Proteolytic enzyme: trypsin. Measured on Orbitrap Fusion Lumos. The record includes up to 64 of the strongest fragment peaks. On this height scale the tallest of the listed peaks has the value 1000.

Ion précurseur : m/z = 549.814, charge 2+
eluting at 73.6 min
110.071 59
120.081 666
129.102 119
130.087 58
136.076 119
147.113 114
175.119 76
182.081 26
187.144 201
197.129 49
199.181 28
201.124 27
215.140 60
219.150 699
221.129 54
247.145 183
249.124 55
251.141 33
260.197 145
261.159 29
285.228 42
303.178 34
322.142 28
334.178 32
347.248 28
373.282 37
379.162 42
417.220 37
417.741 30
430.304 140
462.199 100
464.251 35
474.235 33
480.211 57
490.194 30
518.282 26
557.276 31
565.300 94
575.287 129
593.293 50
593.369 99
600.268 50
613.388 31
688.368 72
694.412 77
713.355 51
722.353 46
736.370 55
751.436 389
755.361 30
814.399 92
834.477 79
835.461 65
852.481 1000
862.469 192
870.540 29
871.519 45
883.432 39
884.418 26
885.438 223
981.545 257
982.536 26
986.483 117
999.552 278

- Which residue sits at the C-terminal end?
  Lysine, symbol K.

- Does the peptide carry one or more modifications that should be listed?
  Modifications to report: none.

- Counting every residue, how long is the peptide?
  Peptide length = 10 residues.

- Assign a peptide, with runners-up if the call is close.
  VFTGTYGILK
ID confidence: 0.99
Alternatives: n/a

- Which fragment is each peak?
  - 120.081: F immonium
- 129.102: y1-H2O
- 130.087: y1-NH3
- 136.076: Y immonium
- 147.113: y1
- 219.150: a2
- 221.129: internal FT-CO
- 247.145: b2
- 249.124: internal FT
- 260.197: y2
- 322.142: internal GTY
- 334.178: internal YGI
- 373.282: y3
- 379.162: internal GTYG
- 417.741: y8-H2O++
- 430.304: y4
- 593.369: y5
- 694.412: y6
- 751.436: y7
- 834.477: y8-H2O
- 835.461: y8-NH3
- 852.481: y8
- 981.545: y9-H2O
- 982.536: y9-NH3
- 999.552: y9

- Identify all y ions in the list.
  y1, y2, y3, y4, y5, y6, y7, y8 and y9.

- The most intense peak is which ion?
  Peak at m/z 852.481, assigned y8: the last 8 residues (TGTYGILK), charge 1+.